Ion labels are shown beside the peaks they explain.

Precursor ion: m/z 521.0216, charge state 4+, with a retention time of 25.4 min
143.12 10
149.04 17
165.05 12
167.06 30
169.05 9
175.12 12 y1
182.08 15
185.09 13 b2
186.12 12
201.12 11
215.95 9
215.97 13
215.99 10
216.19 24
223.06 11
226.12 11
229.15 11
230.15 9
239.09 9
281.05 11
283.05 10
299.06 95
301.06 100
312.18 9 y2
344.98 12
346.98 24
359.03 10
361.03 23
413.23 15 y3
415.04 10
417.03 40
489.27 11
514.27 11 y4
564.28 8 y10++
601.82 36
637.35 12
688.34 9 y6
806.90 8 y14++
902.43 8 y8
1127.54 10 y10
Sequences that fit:
#1 [Acetyl]-AAVGKDIEKPQVDSSTTHR: 0.90
Modified residues: acetylation on the N-terminus; Calculated monoisotopic mass: 2080.0549 Da; Precursor error: +1.2 ppm; Intensity explained: 14%; Cleavages seen: 9 of 18; Protein match: Small ribosomal subunit protein uS10 (HERILL_LOCUS10606, A0A7R8UVM2); Location: 2-20; Order taken from the database: A1-A2, V3-K5, D6-K9, P10-Q11, V12-D13

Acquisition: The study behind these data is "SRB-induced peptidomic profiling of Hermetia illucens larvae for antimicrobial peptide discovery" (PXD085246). Species of origin: Hermetia illucens. The sample: material: whole larvae; time: fifth-instar larvae, 24 h after challenge; treatment: untreated control; extract: 8 M urea lysate, ultrafiltration filtrate (peptides). The peptides were measured without protease digestion. Spectra were recorded on Q Exactive HF-X using HCD fragmentation.